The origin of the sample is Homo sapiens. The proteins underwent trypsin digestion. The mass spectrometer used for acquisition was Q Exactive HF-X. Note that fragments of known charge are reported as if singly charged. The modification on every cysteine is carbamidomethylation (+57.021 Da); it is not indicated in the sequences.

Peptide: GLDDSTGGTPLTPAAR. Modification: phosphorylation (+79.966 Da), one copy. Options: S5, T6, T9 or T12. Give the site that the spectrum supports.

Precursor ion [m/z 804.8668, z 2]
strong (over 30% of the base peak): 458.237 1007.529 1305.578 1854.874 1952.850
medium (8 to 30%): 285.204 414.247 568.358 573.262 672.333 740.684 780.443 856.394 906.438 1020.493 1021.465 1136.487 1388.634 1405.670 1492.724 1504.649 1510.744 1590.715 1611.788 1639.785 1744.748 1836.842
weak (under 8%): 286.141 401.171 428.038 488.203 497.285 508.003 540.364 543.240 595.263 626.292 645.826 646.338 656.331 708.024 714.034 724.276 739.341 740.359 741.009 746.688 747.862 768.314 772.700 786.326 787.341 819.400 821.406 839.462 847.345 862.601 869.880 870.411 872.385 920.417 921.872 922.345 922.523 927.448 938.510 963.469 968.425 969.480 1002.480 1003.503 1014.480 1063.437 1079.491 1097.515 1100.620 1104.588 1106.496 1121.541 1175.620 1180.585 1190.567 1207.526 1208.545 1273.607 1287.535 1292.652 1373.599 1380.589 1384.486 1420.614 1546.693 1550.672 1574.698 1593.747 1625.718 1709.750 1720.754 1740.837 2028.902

The site is T12: GLDDSTGGTPLT[+79.9663]PAAR. It is T12, and not T9, that fits y5 at 595.263 and b11 at 1014.480. T12, not T6, is consistent with y8 at 906.438, y9 at 963.469 and y10 at 1020.493. The signal assigned to y8 at 906.438, y10 at 1020.493 and y11 at 1121.541 is compatible with T12 and not with S5.

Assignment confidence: 98%
Ions assigned: 1305.578 = y13-H2O | 906.438 = y8 | 414.247 = y4 | 1020.493 = y10 | 786.326 = b9-H2O | 1121.541 = y11 | 963.469 = y9 | 922.523 = y10-H3PO4 | 1420.614 = y14-H2O | 1097.515 = b12-H3PO4 | 401.171 = b4 | 1002.480 = y10-H2O | 497.285 = y5-H3PO4 | 488.203 = b5 | 595.263 = y5 | 1014.480 = b11 | 1190.567 = y12-H2O | 286.141 = b3